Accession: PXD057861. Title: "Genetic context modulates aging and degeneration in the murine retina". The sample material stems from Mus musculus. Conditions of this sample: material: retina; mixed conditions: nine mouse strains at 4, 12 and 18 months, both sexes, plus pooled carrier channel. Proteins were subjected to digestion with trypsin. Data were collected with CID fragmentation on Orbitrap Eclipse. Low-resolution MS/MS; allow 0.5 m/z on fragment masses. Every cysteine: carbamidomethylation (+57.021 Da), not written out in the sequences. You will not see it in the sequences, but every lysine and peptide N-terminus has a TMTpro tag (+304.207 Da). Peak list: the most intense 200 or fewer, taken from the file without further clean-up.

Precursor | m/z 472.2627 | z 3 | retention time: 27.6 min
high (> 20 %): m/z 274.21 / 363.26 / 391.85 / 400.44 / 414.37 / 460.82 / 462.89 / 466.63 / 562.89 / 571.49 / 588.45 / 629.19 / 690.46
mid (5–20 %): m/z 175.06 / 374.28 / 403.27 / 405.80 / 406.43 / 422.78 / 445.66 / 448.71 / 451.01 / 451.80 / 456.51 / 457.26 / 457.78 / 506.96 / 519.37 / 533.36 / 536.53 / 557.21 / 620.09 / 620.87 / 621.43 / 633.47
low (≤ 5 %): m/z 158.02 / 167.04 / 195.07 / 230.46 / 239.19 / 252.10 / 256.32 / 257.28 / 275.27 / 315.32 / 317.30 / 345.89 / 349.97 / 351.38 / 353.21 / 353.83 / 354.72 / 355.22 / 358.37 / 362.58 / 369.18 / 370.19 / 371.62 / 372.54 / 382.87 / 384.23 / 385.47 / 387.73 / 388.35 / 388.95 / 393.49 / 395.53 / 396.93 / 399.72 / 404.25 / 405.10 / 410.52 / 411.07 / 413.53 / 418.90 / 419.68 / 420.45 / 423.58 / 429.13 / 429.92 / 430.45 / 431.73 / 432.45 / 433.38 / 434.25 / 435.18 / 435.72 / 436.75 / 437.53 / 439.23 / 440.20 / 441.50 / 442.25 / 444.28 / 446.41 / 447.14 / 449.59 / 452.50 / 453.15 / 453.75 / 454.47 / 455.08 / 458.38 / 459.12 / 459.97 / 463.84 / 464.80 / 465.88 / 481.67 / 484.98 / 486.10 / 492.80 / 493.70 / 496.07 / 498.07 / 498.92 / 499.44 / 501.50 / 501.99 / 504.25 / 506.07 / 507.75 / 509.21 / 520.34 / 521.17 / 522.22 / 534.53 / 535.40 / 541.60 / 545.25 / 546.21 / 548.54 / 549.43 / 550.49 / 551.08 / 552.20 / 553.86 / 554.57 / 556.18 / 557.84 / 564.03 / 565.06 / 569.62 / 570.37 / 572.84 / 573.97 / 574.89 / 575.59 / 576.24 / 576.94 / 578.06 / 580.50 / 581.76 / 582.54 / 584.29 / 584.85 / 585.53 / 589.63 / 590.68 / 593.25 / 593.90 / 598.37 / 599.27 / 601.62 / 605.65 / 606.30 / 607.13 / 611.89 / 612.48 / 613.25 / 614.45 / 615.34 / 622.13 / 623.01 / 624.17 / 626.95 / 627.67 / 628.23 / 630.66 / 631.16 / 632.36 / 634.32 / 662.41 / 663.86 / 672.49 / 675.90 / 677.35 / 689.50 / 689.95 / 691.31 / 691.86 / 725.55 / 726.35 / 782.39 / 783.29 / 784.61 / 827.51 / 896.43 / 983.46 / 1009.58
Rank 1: TINGHNAEVR
Est. probability: 0.99
Mods: only the fixed ones
Chemical formula: C53[13C]7H100N18[15N]2O19
Calculated monoisotopic mass: 1413.7649 Da
Backbone bonds with an ion: 7 of 9
Protein's organism: Mus musculus
Order taken from the database: N6-A7, V9-R10
Fragment assignments:
| m/z | ion |
|---|---|
| 571.49 | b8++ |
| 274.21 | y2+ |
| 588.45 | y5+ |
| 414.37 | b5++ |
| 391.85 | y7++ |
| 466.63 | parent-H2O+++ |
| 690.46 | b4+ |
| 363.26 | y6++ |
| 506.96 | b7++ |
| 448.71 | y8++ |
| 633.47 | b3+ |
| 457.26 | y4-NH3+ |
| 403.27 | y3+ |
| 519.37 | b2+ |
| 406.43 | b1+ |
| 691.31 | b4+ isotope |
| 589.63 | y5+ isotope |
| 672.49 | b4-H2O+ |
| 782.39 | y7+ |
| 634.32 | b3+ isotope |
| 725.55 | y6+ |
| 404.25 | y3+ isotope |
| 520.34 | b2+ isotope |
| 726.35 | y6+ isotope |